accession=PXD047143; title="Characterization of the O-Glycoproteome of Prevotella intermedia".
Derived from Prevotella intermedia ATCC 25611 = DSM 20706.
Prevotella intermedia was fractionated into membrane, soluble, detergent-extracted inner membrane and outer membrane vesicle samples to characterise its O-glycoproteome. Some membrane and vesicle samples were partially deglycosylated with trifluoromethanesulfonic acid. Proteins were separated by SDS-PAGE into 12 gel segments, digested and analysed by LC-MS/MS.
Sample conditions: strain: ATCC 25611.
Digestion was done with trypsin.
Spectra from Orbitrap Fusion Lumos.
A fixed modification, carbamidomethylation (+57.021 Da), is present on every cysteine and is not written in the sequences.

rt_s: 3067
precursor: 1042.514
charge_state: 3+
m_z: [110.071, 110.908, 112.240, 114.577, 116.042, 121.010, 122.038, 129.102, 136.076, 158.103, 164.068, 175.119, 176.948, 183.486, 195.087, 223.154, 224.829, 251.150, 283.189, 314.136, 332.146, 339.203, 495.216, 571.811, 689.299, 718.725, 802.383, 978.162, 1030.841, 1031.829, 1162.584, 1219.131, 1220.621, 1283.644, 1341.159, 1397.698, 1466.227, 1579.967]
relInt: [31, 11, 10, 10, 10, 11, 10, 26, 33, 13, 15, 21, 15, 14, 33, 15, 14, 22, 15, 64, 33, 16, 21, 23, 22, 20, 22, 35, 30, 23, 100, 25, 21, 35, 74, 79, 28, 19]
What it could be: {"GHHLDELPQLWNVLCGDMSLVGPRPER": "probable, 90%"}
Mods: only the fixed ones
Molecular formula: C136H213N41O40S2
Theoretical neutral mass: 3124.5335 Da
Explained intensity: 63%
Bonds covered: 7 of 26
Precursor neutral mass: 3124.520 Da
Annotated peaks:
1162.58  y20++
1397.70  y24++
1341.16  y23++
314.14  b3-H2O
1283.64  y22++
332.15  b3
195.09  b2
110.07  imm H
1466.23  y25++
1219.13  y21++
689.30  b6
802.38  b7
251.15  internal-HL
495.22  internal-HLDE
175.12  y1
339.20  internal-LPQ
223.15  internal-HL-CO